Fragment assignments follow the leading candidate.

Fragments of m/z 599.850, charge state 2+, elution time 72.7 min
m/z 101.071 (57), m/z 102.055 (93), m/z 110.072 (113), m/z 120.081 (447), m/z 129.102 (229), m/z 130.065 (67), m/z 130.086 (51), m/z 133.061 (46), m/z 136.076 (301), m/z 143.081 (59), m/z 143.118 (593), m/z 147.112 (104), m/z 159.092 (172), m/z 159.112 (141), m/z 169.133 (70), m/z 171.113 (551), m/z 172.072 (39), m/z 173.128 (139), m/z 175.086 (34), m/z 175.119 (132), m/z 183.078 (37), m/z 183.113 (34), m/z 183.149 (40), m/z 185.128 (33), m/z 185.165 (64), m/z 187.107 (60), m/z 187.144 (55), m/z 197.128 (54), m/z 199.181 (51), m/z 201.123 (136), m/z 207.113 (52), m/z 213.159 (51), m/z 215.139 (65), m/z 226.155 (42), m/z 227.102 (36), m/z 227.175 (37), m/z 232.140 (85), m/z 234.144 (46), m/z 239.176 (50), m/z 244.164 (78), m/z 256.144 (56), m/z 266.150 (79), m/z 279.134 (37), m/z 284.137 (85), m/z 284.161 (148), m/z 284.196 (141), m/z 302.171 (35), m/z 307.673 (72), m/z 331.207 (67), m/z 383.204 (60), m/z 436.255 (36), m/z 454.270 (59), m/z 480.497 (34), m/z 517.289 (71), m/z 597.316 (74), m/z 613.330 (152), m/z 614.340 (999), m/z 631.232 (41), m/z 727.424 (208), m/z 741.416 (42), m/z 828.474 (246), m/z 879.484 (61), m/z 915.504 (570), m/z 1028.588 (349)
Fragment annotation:
| m/z | ion |
|---|---|
| 175.119 | y1 |
| 232.140 | y2 |
| 331.207 | y3 |
| 517.289 | y4 |
| 614.340 | y5 |
| 307.673 | y5++ |
| 727.424 | y6 |
| 828.474 | y7 |
| 915.504 | y8 |
| 1028.588 | y9 |
| 171.113 | b2 |
| 284.196 | b3 |
| 597.316 | y5-NH3 |
| 454.270 | b5-H2O |
| 143.118 | a2 |
| 173.128 | internal LS-CO |
| 183.113 | internal LS-H2O |
| 185.165 | internal VL-CO |
| 187.144 | internal TL-CO |
| 197.128 | internal TL-H2O |
| 201.123 | internal LS |
| 213.159 | internal VL |
| 215.139 | internal TL |
| 256.144 | internal PW-CO |
| 284.137 | internal PW |
| 284.161 | internal LST-H2O |
| 302.171 | internal LST |
| 383.204 | internal PWV |
| 159.092 | Imm-W |
Best candidate: AVLSTLPWVGR (0.99)
PTMs: none
Elemental formula: C56H91N15O14
Intensity explained: 65%
Bond coverage: 9 of 10
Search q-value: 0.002
Measured neutral mass: 1197.685 Da
Cleavage: one end was not made by the enzyme
Residues the ladder does not order: A1-V2

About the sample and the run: Organism(s): Drosophila melanogaster. Proteins were proteolysed with trypsin. Fragmentation: HCD; instrument: Q Exactive.